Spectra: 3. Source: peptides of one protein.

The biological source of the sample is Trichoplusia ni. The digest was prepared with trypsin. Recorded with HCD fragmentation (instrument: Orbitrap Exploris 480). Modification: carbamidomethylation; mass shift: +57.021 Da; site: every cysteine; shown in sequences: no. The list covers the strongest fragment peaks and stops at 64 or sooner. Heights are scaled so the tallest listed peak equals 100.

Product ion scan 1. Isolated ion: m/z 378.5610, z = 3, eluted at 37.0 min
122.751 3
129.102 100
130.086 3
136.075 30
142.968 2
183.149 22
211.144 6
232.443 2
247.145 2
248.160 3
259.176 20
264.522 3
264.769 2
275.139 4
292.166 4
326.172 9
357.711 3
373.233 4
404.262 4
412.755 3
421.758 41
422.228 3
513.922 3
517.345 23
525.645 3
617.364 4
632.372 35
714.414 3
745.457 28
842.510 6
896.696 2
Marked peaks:
248.160: y2
404.262: y3
517.345: y4
259.176: y4^2+
632.372: y5
745.457: y6
373.233: y6^2+
842.510: y7
421.758: y7^2+
292.166: b2
129.102: y1-H2O
130.086: y1-NH3
412.755: y7-H2O^2+
275.139: b2-NH3
183.149: internal-PL-CO
211.144: internal-PL
326.172: internal-PLD
136.075: imm Y
Peptide call: YKPLDLRTK (confidence 99%)

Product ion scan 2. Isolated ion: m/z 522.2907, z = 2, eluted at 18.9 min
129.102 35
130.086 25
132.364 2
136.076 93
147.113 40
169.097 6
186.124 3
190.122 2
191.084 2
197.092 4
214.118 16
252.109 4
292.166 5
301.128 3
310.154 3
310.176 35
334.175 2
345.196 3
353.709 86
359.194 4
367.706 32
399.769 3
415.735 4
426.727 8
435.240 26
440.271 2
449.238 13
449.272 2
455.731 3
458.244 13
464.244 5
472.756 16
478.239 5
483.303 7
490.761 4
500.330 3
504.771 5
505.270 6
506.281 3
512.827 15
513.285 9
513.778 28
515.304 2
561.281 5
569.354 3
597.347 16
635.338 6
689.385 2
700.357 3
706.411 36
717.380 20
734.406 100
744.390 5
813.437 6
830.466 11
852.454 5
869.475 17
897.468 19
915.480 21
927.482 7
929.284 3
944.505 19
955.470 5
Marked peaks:
147.113: y1
310.176: y2
561.281: y4
717.380: y5
359.194: y5^2+
830.466: y6
415.735: y6^2+
944.505: y7
472.756: y7^2+
214.118: b2
483.303: b4
597.347: b5
734.406: b6
367.706: b6^2+
897.468: b7
449.238: b7^2+
129.102: y1-H2O
130.086: y1-NH3
292.166: y2-H2O
700.357: y5-NH3
813.437: y6-NH3
927.482: y7-NH3
464.244: y7-NH3^2+
197.092: b2-NH3
186.124: a2
569.354: a5
706.411: a6
869.475: a7
513.285: prec-H2O^2+
513.778: prec-NH3^2+
252.109: internal-NH
301.128: internal-HY
136.076: imm Y
Peptide call: VNLRNHYK (confidence 99%)

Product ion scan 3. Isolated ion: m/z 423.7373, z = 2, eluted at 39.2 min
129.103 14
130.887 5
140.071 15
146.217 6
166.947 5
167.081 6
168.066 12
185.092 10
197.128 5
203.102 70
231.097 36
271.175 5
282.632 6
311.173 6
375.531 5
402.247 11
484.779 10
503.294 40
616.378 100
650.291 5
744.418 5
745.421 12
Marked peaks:
402.247: y3
503.294: y4
616.378: y5
745.421: y6
231.097: b2
271.175: y2-NH3
203.102: a2
Peptide call: TELTNLR (confidence 95%)

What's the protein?
Large ribosomal subunit protein uL29 (LOC113501556, A0A7E5WEG5).

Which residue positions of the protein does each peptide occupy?
TELTNLR (26-32), VNLRNHYK (67-74), YKPLDLRTK (78-86).

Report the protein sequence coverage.
The sequence coverage is 24 of 123 residues, equal to 20%.